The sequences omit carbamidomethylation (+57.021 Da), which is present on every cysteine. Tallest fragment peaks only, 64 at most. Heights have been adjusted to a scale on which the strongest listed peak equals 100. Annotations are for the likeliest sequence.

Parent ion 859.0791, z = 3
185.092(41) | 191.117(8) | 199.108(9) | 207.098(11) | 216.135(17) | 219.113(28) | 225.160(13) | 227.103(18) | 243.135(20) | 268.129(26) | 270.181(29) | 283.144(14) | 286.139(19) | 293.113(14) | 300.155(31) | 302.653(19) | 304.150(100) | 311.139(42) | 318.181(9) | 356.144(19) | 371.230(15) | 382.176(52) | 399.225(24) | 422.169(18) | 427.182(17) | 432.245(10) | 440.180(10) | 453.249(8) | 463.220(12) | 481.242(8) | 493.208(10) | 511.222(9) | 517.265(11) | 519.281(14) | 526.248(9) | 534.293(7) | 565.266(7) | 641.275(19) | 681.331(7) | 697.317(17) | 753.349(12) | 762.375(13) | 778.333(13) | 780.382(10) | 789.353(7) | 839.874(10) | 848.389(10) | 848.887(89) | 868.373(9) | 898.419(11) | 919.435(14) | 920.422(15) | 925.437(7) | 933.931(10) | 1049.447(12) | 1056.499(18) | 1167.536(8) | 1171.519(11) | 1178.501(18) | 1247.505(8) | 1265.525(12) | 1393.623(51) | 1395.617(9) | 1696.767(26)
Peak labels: 207.098 y2; 304.150 y3; 432.245 y4; 519.281 y5; 848.389 y8; 919.435 y9; 1056.499 y10; 1171.519 y11; 1696.767 y16; 848.887 y16++; 898.419 y17++; 933.931 y18++; 270.181 b3; 399.225 b4; 286.139 y3-H2O; 839.874 y16-H2O++; 925.437 y18-NH3++; 762.375 b7-H2O; 371.230 a4; 300.155 internal-GLE; 318.181 internal-FAV; 356.144 internal-PEE; 382.176 internal-YFA; 422.169 internal-EYF-H2O; 427.182 internal-PEEA; 440.180 internal-EYF; 463.220 internal-GLEY; 481.242 internal-YFAV; 511.222 internal-EYFA; 526.248 internal-PEEAV; 641.275 internal-PEEAVN(+0.98)
Match: VGLEYFAVPEEAVN(+0.98)HAAEESKPST
P(correct): 98%
Elemental formula: C114H171N27O41; Calculated mass: 2574.2126 Da; Intensity explained: 56%; Cleavages seen: 13 of 23; Taxon: Echinococcus multilocularis

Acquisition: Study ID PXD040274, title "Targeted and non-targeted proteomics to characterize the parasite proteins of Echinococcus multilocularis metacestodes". organism=Echinococcus multilocularis. Sample details: material: metacestode vesicle tissue; method: nanoLC C18, Q Exactive, data-dependent label-free. Proteins were proteolysed with trypsin. The peptide ions were fragmented by HCD.